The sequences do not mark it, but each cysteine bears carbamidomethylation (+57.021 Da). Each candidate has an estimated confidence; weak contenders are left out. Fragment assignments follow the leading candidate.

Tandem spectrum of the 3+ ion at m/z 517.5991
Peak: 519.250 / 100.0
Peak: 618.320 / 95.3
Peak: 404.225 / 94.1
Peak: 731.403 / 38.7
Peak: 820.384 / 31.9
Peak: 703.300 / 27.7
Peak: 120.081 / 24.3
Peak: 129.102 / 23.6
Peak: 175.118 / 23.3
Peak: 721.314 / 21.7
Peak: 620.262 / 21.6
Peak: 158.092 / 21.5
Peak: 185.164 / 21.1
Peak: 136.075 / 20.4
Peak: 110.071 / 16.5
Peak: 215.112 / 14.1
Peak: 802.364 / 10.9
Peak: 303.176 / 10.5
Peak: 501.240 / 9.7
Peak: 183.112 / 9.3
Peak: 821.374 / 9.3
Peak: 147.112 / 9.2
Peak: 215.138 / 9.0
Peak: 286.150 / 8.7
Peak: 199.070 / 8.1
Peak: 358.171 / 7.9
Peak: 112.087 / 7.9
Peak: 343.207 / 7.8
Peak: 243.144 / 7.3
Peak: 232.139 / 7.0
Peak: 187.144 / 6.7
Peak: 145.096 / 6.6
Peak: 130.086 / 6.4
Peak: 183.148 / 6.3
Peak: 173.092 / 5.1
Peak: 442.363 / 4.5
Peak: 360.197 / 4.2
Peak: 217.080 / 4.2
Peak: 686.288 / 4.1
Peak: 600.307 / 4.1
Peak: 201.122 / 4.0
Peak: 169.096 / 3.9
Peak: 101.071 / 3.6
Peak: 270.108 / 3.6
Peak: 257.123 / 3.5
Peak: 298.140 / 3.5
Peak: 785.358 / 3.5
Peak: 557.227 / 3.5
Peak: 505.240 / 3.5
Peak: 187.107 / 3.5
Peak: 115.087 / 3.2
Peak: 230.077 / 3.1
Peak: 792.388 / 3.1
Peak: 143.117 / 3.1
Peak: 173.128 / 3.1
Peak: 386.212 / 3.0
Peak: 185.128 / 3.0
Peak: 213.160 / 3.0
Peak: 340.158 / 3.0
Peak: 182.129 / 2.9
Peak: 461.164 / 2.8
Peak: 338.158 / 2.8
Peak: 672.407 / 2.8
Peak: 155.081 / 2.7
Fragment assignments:
175.118,y(1) +R
232.139,y(2) +G
303.176,y(3) +A
404.225,y(4) +T
519.250,y(5) +D
618.320,y(6) +V
731.403,y(7) +I
243.144,b(2) +KN
358.171,b(3) +D
505.240,b(4) +F
620.262,b(5) +D
721.314,b(6) +T
820.384,b(7) +V
158.092,y(1)-NH3
215.112,y(2)-NH3
286.150,y(3)-NH3
386.212,y(4)-H2O
501.240,y(5)-H2O
600.307,y(6)-H2O
340.158,b(3)-H2O
703.300,b(6)-H2O
802.364,b(7)-H2O
792.388,a(7)
145.096,internal TA-CO
155.081,internal TA-H2O
173.092,internal TA
173.128,internal TV-CO
183.112,internal TV-H2O
185.164,internal VI-CO
199.070,internal DT-H2O
201.122,internal TV
213.160,internal VI
217.080,internal DT
230.077,internal ND
112.087,imm. R-NH3
120.081,imm. F
Leading candidate: KNDFDTVIVDTAGR 99%
PTMs: none
Calculated monoisotopic mass: 1549.7736 Da
Mass error: +1.2 ppm
Source protein: Signal recognition particle protein (ffh, A0AA87NNP4)
Measured neutral mass: 1549.775 Da
Order not shown by the fragments: K1-N2

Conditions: Conditions of this sample: material: cell pellet. For digestion, trypsin was used. Which instrument? Q Exactive.